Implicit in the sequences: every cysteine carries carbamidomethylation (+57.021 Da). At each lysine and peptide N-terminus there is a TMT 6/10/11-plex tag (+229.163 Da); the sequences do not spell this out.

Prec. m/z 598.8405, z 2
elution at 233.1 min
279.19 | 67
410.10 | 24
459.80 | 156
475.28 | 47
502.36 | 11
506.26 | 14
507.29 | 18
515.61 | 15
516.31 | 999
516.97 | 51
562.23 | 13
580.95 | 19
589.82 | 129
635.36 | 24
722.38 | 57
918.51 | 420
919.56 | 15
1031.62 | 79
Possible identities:
#1 YIESPVLF	0.99
Chemical formula: C56[13C]4H90N9[15N]O15
Calculated monoisotopic mass: 1195.6692 Da
Precursor error: -2.3 ppm
Intensity explained: 39%
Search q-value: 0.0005
Protein match: Tubulin tyrosine ligase like 12 (Ttll12, D4A1Q9)
Species: Rattus norvegicus
Specificity: one end was not made by the enzyme
Fragment matches:
918.51: b6
589.82: parent-H2O++
1031.62: b7
279.19: y2
722.38: b4
475.28: y4
635.36: b3
919.56: b6 13C

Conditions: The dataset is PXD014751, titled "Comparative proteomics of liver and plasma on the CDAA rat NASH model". Organism(s): Rattus norvegicus. Sample conditions: strain: Han Wistar (RjHan:WI); time: 12 weeks on diet; diet: CDAA and CSAA animals mixed in one TMT plex. The proteins underwent trypsin digestion. Instrument and fragmentation method: Orbitrap Fusion Lumos, CID. MS2 resolution: low (0.5 m/z tolerance).